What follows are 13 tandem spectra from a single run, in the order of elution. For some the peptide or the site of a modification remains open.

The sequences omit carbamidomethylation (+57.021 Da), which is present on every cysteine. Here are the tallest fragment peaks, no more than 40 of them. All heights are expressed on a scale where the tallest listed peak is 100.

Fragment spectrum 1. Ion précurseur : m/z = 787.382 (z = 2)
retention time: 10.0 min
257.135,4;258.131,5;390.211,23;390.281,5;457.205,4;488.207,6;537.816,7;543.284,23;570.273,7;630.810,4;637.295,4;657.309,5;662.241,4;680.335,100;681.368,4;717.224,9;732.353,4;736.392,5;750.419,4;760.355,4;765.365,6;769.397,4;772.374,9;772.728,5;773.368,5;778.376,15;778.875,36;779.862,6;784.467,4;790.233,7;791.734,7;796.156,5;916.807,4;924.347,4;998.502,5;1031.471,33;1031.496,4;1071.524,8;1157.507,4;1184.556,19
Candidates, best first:
1. VDTARPSSPSADQSR (0.90)
Mods: none; Measured neutral mass: 1572.749 Da; Order not fixed by the main ion series: V1-D2, T3-R5, P6-S8, P9-S10, A11-D12, Q13-R15
Peak identities:
257.135,4 <none>;258.131,5 <none>;390.211,23 <y3>;390.281,5 <none>;457.205,4 <none>;488.207,6 <y4-NH3>;537.816,7 <none>;543.284,23 <b5>;570.273,7 <none>;630.810,4 <none>;637.295,4 <none>;657.309,5 <none>;662.241,4 <none>;680.335,100 <y13++>;681.368,4 <none>;717.224,9 <none>;732.353,4 <none>;736.392,5 <none>;750.419,4 <none>;760.355,4 <y7>;765.365,6 <none>;769.397,4 <none>;772.374,9 <none>;772.728,5 <none>;773.368,5 <none>;778.376,15 <precursor-H2O++>;778.875,36 <precursor-NH3++>;779.862,6 <none>;784.467,4 <none>;790.233,7 <none>;791.734,7 <none>;796.156,5 <none>;916.807,4 <none>;924.347,4 <none>;998.502,5 <b10>;1031.471,33 <y10>;1031.496,4 <none>;1071.524,8 <none>;1157.507,4 <none>;1184.556,19 <b12>

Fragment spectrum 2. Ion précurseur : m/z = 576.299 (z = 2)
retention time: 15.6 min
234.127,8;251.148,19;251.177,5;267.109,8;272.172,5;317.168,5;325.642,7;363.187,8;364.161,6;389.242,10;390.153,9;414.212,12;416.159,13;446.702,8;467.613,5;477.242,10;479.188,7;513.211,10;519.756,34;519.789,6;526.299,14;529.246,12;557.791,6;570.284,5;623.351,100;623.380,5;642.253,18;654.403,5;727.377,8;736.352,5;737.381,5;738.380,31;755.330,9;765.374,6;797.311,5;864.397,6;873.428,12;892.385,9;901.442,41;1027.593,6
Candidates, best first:
1. LHYDPHELK (0.99)
Mods: none; Measured neutral mass: 1150.583 Da; Order not fixed by the main ion series: L8-K9
Peak identities:
234.127,8 <none>;251.148,19 <b2>;251.177,5 <none>;267.109,8 <internal-HE>;272.172,5 <none>;317.168,5 <none>;325.642,7 <none>;363.187,8 <none>;364.161,6 <internal-PHE>;389.242,10 <y3>;390.153,9 <none>;414.212,12 <b3>;416.159,13 <internal-HYD>;446.702,8 <b7++>;467.613,5 <none>;477.242,10 <none>;479.188,7 <internal-DPHE>;513.211,10 <internal-HYDP>;519.756,34 <y8++>;519.789,6 <none>;526.299,14 <y4>;529.246,12 <b4>;557.791,6 <none>;570.284,5 <none>;623.351,100 <y5>;623.380,5 <none>;642.253,18 <none>;654.403,5 <none>;727.377,8 <none>;736.352,5 <none>;737.381,5 <none>;738.380,31 <y6>;755.330,9 <none>;765.374,6 <none>;797.311,5 <none>;864.397,6 <a7>;873.428,12 <none>;892.385,9 <b7>;901.442,41 <y7>;1027.593,6 <none>

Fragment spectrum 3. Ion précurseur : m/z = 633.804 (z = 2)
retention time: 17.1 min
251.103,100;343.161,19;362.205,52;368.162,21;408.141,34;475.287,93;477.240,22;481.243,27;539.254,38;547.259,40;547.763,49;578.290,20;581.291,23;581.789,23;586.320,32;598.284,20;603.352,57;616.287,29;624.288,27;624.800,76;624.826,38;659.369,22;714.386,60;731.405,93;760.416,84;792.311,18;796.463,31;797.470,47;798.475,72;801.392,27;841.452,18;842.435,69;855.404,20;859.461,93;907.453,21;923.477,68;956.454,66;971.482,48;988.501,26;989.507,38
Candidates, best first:
1. DYEQQQINTK (0.99)
Mods: none; Measured neutral mass: 1265.593 Da; Order not fixed by the main ion series: D1-Y2, N8-K10
Peak identities:
251.103,100 <a2>;343.161,19 <none>;362.205,52 <y3>;368.162,21 <none>;408.141,34 <b3>;475.287,93 <y4>;477.240,22 <none>;481.243,27 <none>;539.254,38 <none>;547.259,40 <none>;547.763,49 <none>;578.290,20 <none>;581.291,23 <none>;581.789,23 <none>;586.320,32 <y5-NH3>;598.284,20 <none>;603.352,57 <y5>;616.287,29 <none>;624.288,27 <none>;624.800,76 <precursor-H2O++>;624.826,38 <none>;659.369,22 <none>;714.386,60 <y6-NH3>;731.405,93 <y6>;760.416,84 <none>;792.311,18 <b6>;796.463,31 <none>;797.470,47 <none>;798.475,72 <none>;801.392,27 <none>;841.452,18 <y7-H2O>;842.435,69 <y7-NH3>;855.404,20 <none>;859.461,93 <y7>;907.453,21 <none>;923.477,68 <none>;956.454,66 <none>;971.482,48 <y8-NH3>;988.501,26 <y8>;989.507,38 <none>

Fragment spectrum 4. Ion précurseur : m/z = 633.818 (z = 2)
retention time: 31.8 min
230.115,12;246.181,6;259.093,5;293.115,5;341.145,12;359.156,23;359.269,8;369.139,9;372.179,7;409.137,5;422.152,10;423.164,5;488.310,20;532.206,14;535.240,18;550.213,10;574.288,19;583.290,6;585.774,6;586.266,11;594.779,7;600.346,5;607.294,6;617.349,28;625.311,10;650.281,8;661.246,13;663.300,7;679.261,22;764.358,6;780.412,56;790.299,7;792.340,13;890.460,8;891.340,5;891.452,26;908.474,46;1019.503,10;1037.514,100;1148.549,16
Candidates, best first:
1. TQEQYEELVK (0.99)
Mods: none; Measured neutral mass: 1265.621 Da; Order not fixed by the main ion series: V9-K10
Peak identities:
230.115,12 <b2>;246.181,6 <y2>;259.093,5 <internal-EE>;293.115,5 <internal-YE>;341.145,12 <b3-H2O>;359.156,23 <b3>;359.269,8 <y3>;369.139,9 <none>;372.179,7 <internal-EEL>;409.137,5 <none>;422.152,10 <none>;423.164,5 <none>;488.310,20 <y4>;532.206,14 <none>;535.240,18 <internal-YEEL>;550.213,10 <internal-EQYE>;574.288,19 <y9-H2O++>;583.290,6 <y9++>;585.774,6 <none>;586.266,11 <none>;594.779,7 <none>;600.346,5 <none>;607.294,6 <none>;617.349,28 <y5>;625.311,10 <none>;650.281,8 <b5>;661.246,13 <none>;663.300,7 <none>;679.261,22 <none>;764.358,6 <none>;780.412,56 <y6>;790.299,7 <none>;792.340,13 <none>;890.460,8 <y7-H2O>;891.340,5 <b7-NH3>;891.452,26 <y7-NH3>;908.474,46 <y7>;1019.503,10 <y8-H2O>;1037.514,100 <y8>;1148.549,16 <y9-NH3>

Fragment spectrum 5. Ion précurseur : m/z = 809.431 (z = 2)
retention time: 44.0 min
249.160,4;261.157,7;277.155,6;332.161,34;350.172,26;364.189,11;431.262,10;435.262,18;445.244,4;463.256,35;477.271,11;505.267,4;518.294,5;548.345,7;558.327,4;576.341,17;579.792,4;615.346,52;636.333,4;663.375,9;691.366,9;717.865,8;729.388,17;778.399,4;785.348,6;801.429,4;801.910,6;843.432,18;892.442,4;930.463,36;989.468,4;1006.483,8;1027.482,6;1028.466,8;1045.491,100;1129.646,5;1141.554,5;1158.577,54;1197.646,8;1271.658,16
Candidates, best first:
1. YEKPIDINGVDLNK (0.60)
Measured neutral mass: 1616.847 Da
Peak identities:
249.160,4 <none>;261.157,7 <y2>;277.155,6 <none>;332.161,34 <none>;350.172,26 <none>;364.189,11 <none>;431.262,10 <none>;435.262,18 <none>;445.244,4 <none>;463.256,35 <none>;477.271,11 <none>;505.267,4 <none>;518.294,5 <none>;548.345,7 <none>;558.327,4 <none>;576.341,17 <none>;579.792,4 <none>;615.346,52 <none>;636.333,4 <none>;663.375,9 <y12++>;691.366,9 <none>;717.865,8 <none>;729.388,17 <none>;778.399,4 <none>;785.348,6 <none>;801.429,4 <none>;801.910,6 <none>;843.432,18 <none>;892.442,4 <none>;930.463,36 <none>;989.468,4 <none>;1006.483,8 <none>;1027.482,6 <none>;1028.466,8 <none>;1045.491,100 <none>;1129.646,5 <none>;1141.554,5 <none>;1158.577,54 <none>;1197.646,8 <y11>;1271.658,16 <none>

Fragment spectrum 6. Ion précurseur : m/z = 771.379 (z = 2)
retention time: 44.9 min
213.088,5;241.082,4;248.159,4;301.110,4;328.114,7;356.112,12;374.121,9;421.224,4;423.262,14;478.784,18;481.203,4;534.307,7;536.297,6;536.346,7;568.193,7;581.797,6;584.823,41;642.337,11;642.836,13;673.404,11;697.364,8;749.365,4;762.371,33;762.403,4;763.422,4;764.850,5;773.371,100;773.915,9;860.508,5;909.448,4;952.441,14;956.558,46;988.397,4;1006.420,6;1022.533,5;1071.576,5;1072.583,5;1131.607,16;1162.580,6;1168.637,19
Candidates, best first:
1. EEDPDPSVHLYLK (0.99)
Mods: none; Measured neutral mass: 1540.743 Da; Order not fixed by the main ion series: P6-V8, Y11-K13
Peak identities:
213.088,5 <internal-DP>;241.082,4 <b2-H2O>;248.159,4 <none>;301.110,4 <none>;328.114,7 <internal-DPD>;356.112,12 <b3-H2O>;374.121,9 <b3>;421.224,4 <internal-PSVH>;423.262,14 <y3>;478.784,18 <y8++>;481.203,4 <none>;534.307,7 <internal-PSVHL>;536.297,6 <y9++>;536.346,7 <y4>;568.193,7 <b5-H2O>;581.797,6 <none>;584.823,41 <y10++>;642.337,11 <y11++>;642.836,13 <y11++ 13C>;673.404,11 <y5>;697.364,8 <internal-PSVHLY>;749.365,4 <none>;762.371,33 <precursor-H2O++>;762.403,4 <none>;763.422,4 <none>;764.850,5 <none>;773.371,100 <none>;773.915,9 <none>;860.508,5 <none>;909.448,4 <none>;952.441,14 <none>;956.558,46 <y8>;988.397,4 <b9-H2O>;1006.420,6 <b9>;1022.533,5 <none>;1071.576,5 <none>;1072.583,5 <none>;1131.607,16 <none>;1162.580,6 <none>;1168.637,19 <y10>

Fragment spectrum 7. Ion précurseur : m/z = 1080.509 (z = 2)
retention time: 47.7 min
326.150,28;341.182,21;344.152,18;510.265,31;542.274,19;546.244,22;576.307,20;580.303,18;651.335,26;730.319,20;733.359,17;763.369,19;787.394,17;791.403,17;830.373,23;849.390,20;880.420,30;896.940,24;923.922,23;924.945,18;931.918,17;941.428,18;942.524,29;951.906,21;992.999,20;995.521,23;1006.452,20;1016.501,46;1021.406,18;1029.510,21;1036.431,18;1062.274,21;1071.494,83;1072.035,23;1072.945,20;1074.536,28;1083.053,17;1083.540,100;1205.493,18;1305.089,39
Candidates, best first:
1. EALSHLECFGPAPTTTSADR (0.60)
Measured neutral mass: 2159.003 Da
Peak identities:
326.150,28 <none>;341.182,21 <none>;344.152,18 <y3-NH3>;510.265,31 <none>;542.274,19 <none>;546.244,22 <none>;576.307,20 <none>;580.303,18 <none>;651.335,26 <b6>;730.319,20 <none>;733.359,17 <y7-H2O>;763.369,19 <none>;787.394,17 <none>;791.403,17 <none>;830.373,23 <none>;849.390,20 <none>;880.420,30 <y16++>;896.940,24 <none>;923.922,23 <y17++>;924.945,18 <none>;931.918,17 <none>;941.428,18 <none>;942.524,29 <none>;951.906,21 <none>;992.999,20 <none>;995.521,23 <none>;1006.452,20 <none>;1016.501,46 <y10>;1021.406,18 <none>;1029.510,21 <none>;1036.431,18 <none>;1062.274,21 <none>;1071.494,83 <precursor-H2O++>;1072.035,23 <none>;1072.945,20 <none>;1074.536,28 <none>;1083.053,17 <none>;1083.540,100 <none>;1205.493,18 <none>;1305.089,39 <none>

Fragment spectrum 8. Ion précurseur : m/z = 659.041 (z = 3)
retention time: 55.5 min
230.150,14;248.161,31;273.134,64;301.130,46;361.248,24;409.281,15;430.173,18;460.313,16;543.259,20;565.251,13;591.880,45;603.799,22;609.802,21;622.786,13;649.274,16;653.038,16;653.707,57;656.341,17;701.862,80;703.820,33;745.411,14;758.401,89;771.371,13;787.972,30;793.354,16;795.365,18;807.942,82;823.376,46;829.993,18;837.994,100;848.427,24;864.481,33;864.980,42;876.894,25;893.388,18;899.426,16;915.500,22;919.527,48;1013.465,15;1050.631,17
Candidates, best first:
1. HYTYLDTVGRPVIVITK (0.99)
Mods: none; Measured neutral mass: 1974.101 Da; Order not fixed by the main ion series: T3-D6, T7-R10, P11-V12, T16-K17
Peak identities:
230.150,14 <y2-H2O>;248.161,31 <y2>;273.134,64 <a2>;301.130,46 <b2>;361.248,24 <y3>;409.281,15 <internal-PVIV>;430.173,18 <none>;460.313,16 <y4>;543.259,20 <none>;565.251,13 <none>;591.880,45 <y11++>;603.799,22 <b10++>;609.802,21 <none>;622.786,13 <none>;649.274,16 <none>;653.038,16 <precursor-H2O+++>;653.707,57 <none>;656.341,17 <none>;701.862,80 <b12++>;703.820,33 <none>;745.411,14 <none>;758.401,89 <b13++>;771.371,13 <none>;787.972,30 <none>;793.354,16 <b6>;795.365,18 <none>;807.942,82 <b14++>;823.376,46 <none>;829.993,18 <none>;837.994,100 <y15++>;848.427,24 <none>;864.481,33 <b15++>;864.980,42 <b15++ 13C>;876.894,25 <none>;893.388,18 <none>;899.426,16 <none>;915.500,22 <none>;919.527,48 <y16++>;1013.465,15 <none>;1050.631,17 <none>

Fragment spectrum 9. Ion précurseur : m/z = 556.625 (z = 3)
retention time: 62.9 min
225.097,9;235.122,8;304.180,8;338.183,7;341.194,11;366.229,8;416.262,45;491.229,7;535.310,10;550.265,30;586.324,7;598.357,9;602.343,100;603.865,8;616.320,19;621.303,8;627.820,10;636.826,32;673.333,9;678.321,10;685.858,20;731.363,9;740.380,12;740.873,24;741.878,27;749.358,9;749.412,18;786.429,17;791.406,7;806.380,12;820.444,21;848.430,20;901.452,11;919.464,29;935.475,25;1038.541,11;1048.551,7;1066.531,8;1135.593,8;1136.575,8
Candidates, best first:
1. GLQPHSIDAFWLQR (0.99)
Mods: none; Measured neutral mass: 1666.853 Da; Order not fixed by the main ion series: G1-P4, L12-R14
Peak identities:
225.097,9 <internal-HS>;235.122,8 <none>;304.180,8 <none>;338.183,7 <internal-HSI>;341.194,11 <none>;366.229,8 <none>;416.262,45 <y3>;491.229,7 <none>;535.310,10 <none>;550.265,30 <internal-PHSID>;586.324,7 <none>;598.357,9 <none>;602.343,100 <y4>;603.865,8 <none>;616.320,19 <none>;621.303,8 <internal-PHSIDA>;627.820,10 <y10-H2O++>;636.826,32 <y10++>;673.333,9 <none>;678.321,10 <none>;685.858,20 <none>;731.363,9 <none>;740.380,12 <y12-H2O++>;740.873,24 <y12-NH3++>;741.878,27 <none>;749.358,9 <none>;749.412,18 <y5>;786.429,17 <none>;791.406,7 <none>;806.380,12 <none>;820.444,21 <y6>;848.430,20 <b8>;901.452,11 <b9-H2O>;919.464,29 <b9>;935.475,25 <y7>;1038.541,11 <a10>;1048.551,7 <y8>;1066.531,8 <b10>;1135.593,8 <y9>;1136.575,8 <none>

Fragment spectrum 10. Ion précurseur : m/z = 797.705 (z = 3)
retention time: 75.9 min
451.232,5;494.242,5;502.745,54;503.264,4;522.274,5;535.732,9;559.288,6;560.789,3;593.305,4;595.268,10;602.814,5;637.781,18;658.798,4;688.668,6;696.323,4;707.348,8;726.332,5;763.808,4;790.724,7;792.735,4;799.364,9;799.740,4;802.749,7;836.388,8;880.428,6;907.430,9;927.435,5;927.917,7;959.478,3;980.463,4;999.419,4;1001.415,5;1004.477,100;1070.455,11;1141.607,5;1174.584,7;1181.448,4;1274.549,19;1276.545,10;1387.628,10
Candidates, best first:
1. VIHCMGWDAFGLPAENAAFER (0.99)
Mods: only the fixed ones; Measured neutral mass: 2390.093 Da; Order not fixed by the main ion series: V1-D8, F19-R21
Peak identities:
451.232,5 <y3>;494.242,5 <none>;502.745,54 <y9++>;503.264,4 <none>;522.274,5 <y4>;535.732,9 <b9++>;559.288,6 <y10++>;560.789,3 <none>;593.305,4 <y5>;595.268,10 <none>;602.814,5 <none>;637.781,18 <b11++>;658.798,4 <none>;688.668,6 <none>;696.323,4 <none>;707.348,8 <y6>;726.332,5 <none>;763.808,4 <none>;790.724,7 <none>;792.735,4 <none>;799.364,9 <none>;799.740,4 <none>;802.749,7 <none>;836.388,8 <y7>;880.428,6 <none>;907.430,9 <y8>;927.435,5 <none>;927.917,7 <none>;959.478,3 <none>;980.463,4 <none>;999.419,4 <b8>;1001.415,5 <none>;1004.477,100 <y9>;1070.455,11 <b9>;1141.607,5 <none>;1174.584,7 <y11>;1181.448,4 <none>;1274.549,19 <b11>;1276.545,10 <none>;1387.628,10 <b12>

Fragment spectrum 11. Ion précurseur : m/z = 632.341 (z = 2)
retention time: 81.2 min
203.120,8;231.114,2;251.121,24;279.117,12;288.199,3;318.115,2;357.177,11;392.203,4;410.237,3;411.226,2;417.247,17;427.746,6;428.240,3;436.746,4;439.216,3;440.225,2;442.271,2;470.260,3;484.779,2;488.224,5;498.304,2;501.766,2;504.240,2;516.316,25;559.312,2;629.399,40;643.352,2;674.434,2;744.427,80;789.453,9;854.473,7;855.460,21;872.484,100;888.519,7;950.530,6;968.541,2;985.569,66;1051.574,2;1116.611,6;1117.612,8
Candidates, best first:
1. FMIQDLVELR (0.99)
Mods: none; Measured neutral mass: 1262.667 Da; Order not fixed by the main ion series: E8-R10
Peak identities:
203.120,8 <none>;231.114,2 <none>;251.121,24 <a2>;279.117,12 <b2>;288.199,3 <none>;318.115,2 <none>;357.177,11 <internal-IQD>;392.203,4 <b3>;410.237,3 <none>;411.226,2 <none>;417.247,17 <y3>;427.746,6 <none>;428.240,3 <none>;436.746,4 <y7++>;439.216,3 <none>;440.225,2 <none>;442.271,2 <none>;470.260,3 <internal-IQDL>;484.779,2 <y8-NH3++>;488.224,5 <none>;498.304,2 <y4-H2O>;501.766,2 <none>;504.240,2 <none>;516.316,25 <y4>;559.312,2 <none>;629.399,40 <y5>;643.352,2 <none>;674.434,2 <none>;744.427,80 <y6>;789.453,9 <none>;854.473,7 <y7-H2O>;855.460,21 <y7-NH3>;872.484,100 <y7>;888.519,7 <none>;950.530,6 <none>;968.541,2 <y8-NH3>;985.569,66 <y8>;1051.574,2 <none>;1116.611,6 <y9>;1117.612,8 <y9 13C>

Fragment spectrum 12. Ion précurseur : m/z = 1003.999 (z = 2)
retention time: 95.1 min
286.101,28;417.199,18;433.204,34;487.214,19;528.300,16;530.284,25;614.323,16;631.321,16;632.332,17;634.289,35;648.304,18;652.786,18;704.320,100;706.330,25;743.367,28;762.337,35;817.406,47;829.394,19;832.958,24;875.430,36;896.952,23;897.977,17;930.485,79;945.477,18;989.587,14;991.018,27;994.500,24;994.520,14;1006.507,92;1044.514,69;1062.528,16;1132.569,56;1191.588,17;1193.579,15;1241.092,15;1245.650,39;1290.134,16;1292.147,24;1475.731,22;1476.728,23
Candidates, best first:
1. DVSGQFQIAMLLGDVEER (0.99)
Mods: none; Measured neutral mass: 2005.983 Da; Order not fixed by the main ion series: D1-V2, S3-Q5, A9-M10, G13-D14, E16-R18
Peak identities:
286.101,28 <none>;417.199,18 <none>;433.204,34 <y3>;487.214,19 <b5>;528.300,16 <none>;530.284,25 <none>;614.323,16 <y11-H2O++>;631.321,16 <none>;632.332,17 <none>;634.289,35 <b6>;648.304,18 <none>;652.786,18 <none>;704.320,100 <y6>;706.330,25 <none>;743.367,28 <none>;762.337,35 <b7>;817.406,47 <y7>;829.394,19 <none>;832.958,24 <none>;875.430,36 <b8>;896.952,23 <y16++>;897.977,17 <none>;930.485,79 <y8>;945.477,18 <none>;989.587,14 <none>;991.018,27 <none>;994.500,24 <none>;994.520,14 <none>;1006.507,92 <none>;1044.514,69 <y9-NH3>;1062.528,16 <none>;1132.569,56 <y10>;1191.588,17 <none>;1193.579,15 <none>;1241.092,15 <none>;1245.650,39 <y11>;1290.134,16 <none>;1292.147,24 <none>;1475.731,22 <b14>;1476.728,23 <b14 13C>

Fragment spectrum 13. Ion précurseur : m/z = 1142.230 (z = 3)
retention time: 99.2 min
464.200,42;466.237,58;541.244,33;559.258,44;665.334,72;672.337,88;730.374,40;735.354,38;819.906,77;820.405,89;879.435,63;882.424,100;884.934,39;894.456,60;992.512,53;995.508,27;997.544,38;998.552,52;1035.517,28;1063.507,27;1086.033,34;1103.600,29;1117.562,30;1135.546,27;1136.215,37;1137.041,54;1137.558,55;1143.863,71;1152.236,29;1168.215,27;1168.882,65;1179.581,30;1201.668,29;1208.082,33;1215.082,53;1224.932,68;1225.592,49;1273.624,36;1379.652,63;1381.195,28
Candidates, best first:
1. YHVSGVIQLPYAEISEPFESWIDVQAGFSR (0.60)
Measured neutral mass: 3423.668 Da
Peak identities:
464.200,42 <none>;466.237,58 <y4>;541.244,33 <none>;559.258,44 <none>;665.334,72 <y6>;672.337,88 <none>;730.374,40 <none>;735.354,38 <none>;819.906,77 <y14++>;820.405,89 <y14++ 13C>;879.435,63 <y8>;882.424,100 <none>;884.934,39 <b16-H2O++>;894.456,60 <none>;992.512,53 <y9>;995.508,27 <none>;997.544,38 <b9>;998.552,52 <none>;1035.517,28 <none>;1063.507,27 <none>;1086.033,34 <none>;1103.600,29 <none>;1117.562,30 <none>;1135.546,27 <none>;1136.215,37 <precursor-H2O+++>;1137.041,54 <none>;1137.558,55 <none>;1143.863,71 <none>;1152.236,29 <none>;1168.215,27 <none>;1168.882,65 <none>;1179.581,30 <none>;1201.668,29 <none>;1208.082,33 <b21-H2O++>;1215.082,53 <none>;1224.932,68 <none>;1225.592,49 <none>;1273.624,36 <b22++>;1379.652,63 <none>;1381.195,28 <none>

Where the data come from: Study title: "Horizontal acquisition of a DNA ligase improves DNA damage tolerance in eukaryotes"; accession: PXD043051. The sample analysed here came from Adineta vaga. The sample: material: whole animal soluble protein extract. Protease used: trypsin. Acquisition instrument: timsTOF Pro.